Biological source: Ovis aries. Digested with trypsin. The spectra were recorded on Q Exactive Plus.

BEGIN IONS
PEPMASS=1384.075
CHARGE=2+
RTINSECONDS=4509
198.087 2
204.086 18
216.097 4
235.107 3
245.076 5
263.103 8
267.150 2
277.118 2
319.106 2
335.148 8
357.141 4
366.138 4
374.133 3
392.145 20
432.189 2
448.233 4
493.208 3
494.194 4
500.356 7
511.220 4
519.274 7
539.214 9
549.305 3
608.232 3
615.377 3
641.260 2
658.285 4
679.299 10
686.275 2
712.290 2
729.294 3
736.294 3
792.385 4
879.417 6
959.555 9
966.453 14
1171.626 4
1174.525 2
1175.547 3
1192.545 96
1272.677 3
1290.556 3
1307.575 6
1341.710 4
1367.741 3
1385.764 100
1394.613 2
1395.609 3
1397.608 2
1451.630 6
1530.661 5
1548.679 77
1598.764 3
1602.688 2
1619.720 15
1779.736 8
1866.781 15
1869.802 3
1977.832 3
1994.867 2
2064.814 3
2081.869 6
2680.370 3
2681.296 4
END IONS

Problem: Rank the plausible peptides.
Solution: FDEFFSQSC(cam)APGSDPESSLC(cam)ALC(cam)R - 99%

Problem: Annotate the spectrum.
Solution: 198.09 is int(SQ-18), 216.10 is int(SQ), 235.11 is a2, 245.08 is int(DE), 263.10 is b2, 277.12 is int(EF), 319.11 is int(SC(cam)A), 335.15 is y2, 357.14 is int(PGSD), 374.13 is b3-18, 392.15 is b3, 432.19 is int(SLC(cam)A), 448.23 is y3, 511.22 is a4, 519.27 is y4, 539.21 is b4, 658.29 is a5, 679.30 is y5, 686.28 is b5, 792.39 is y6, 879.42 is y7, 966.45 is y8, 1174.53 is y10-18, 1192.55 is y10, 1290.56 is y11-17, 1307.58 is y11, 1394.61 is y12, 1395.61 is y12 M+1, 1451.63 is y13, 1530.66 is y14-18, 1548.68 is y14, 1602.69 is y15-17, 1619.72 is y15, 1779.74 is y16, 1866.78 is y17, 1977.83 is y18-17, 2064.81 is y19-17, 2081.87 is y19

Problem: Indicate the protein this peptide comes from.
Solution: Signal recognition particle receptor subunit beta (JEQ12_001804, A0A836AQP3), residues 499 to 522.

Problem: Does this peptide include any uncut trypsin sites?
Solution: None were missed.

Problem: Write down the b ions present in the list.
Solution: b2, b3, b4 and b5.